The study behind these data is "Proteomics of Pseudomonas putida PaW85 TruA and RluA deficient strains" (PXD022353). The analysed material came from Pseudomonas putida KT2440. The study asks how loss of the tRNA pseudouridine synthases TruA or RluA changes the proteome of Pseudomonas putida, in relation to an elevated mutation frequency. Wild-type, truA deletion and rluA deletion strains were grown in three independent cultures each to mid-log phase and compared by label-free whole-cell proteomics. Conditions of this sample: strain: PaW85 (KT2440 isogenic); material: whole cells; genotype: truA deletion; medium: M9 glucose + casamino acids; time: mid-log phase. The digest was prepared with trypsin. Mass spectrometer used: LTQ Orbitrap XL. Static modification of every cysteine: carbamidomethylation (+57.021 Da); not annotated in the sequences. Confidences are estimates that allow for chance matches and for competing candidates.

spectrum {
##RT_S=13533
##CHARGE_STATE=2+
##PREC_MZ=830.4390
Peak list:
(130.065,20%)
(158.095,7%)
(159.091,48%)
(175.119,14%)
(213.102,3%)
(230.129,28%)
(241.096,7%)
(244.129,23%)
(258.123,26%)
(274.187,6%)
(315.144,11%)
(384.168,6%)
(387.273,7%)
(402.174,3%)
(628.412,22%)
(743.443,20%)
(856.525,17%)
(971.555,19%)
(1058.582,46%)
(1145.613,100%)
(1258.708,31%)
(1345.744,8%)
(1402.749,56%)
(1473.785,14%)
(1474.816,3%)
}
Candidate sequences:
- WAGSLSSDIDQLLVR - 99%
Elemental formula: C73H118N20O24
Monoisotopic mass: 1658.8628 Da
Precursor mass error: +0.4 ppm
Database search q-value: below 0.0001
From protein: ABC-type transport auxiliary lipoprotein component domain-containing protein (PP_4911, Q88DB6)
Taxon: Pseudomonas putida
Order not fixed by the main ion series: Q11-L12
Peak labels:
158.10: y1-NH3
159.09: imm W
175.12: y1
230.13: a2
258.12: b2
274.19: y2
315.14: b3
384.17: b4-H2O
387.27: y3
402.17: b4
628.41: y5
743.44: y6
856.53: y7
971.56: y8
1058.58: y9
1145.61: y10
1258.71: y11
1345.74: y12
1402.75: y13
1473.79: y14